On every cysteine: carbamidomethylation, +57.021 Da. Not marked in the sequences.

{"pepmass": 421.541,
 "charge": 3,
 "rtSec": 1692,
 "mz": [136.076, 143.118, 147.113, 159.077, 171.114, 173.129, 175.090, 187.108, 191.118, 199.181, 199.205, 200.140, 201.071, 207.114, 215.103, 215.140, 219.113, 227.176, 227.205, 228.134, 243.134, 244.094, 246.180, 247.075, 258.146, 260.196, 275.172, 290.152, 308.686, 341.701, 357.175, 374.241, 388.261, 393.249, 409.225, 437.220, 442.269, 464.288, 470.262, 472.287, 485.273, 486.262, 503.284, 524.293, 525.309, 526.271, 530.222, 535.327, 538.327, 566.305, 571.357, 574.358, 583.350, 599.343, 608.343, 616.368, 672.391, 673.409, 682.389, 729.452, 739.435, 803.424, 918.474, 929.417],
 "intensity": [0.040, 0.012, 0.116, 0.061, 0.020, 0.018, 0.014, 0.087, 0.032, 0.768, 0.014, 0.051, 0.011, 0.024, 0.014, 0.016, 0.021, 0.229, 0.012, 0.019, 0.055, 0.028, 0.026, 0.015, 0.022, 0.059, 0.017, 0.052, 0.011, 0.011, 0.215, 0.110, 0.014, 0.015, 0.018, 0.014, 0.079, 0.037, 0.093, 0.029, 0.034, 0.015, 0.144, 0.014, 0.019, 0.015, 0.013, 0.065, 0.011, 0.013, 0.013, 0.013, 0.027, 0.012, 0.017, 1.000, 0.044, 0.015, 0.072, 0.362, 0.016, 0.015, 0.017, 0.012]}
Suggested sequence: MDVNMFHIQK
Probability correct: 90%
Elemental formula: C55H87N15O15S2; Share of listed intensity explained: 6%; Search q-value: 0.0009; Stretches of unproven order: M1-D2, V3-N4
What each peak is:
  147.113 y1
  247.075 b2
  258.146 y2-NH3
  275.172 y2
  388.261 y3
  525.309 y4
  672.391 y5
  803.424 y6
Probably mixed in: IILENLK (2+, m/z 421.77): b2 227.176, y2 260.196, y3 374.241, y4 503.284, b5 583.350, y5 616.368, y6 729.452

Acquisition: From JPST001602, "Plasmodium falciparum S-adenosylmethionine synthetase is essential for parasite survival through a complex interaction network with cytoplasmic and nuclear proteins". Conditions of this sample: organism: Plasmodium falciparum; strain: NF54; extract: streptavidin pull-down of biotinylated proteins; method: nanoLC-MS/MS Orbitrap Exploris 480 DDA positive mode. The sample was digested using trypsin. MS/MS fragmentation: HCD.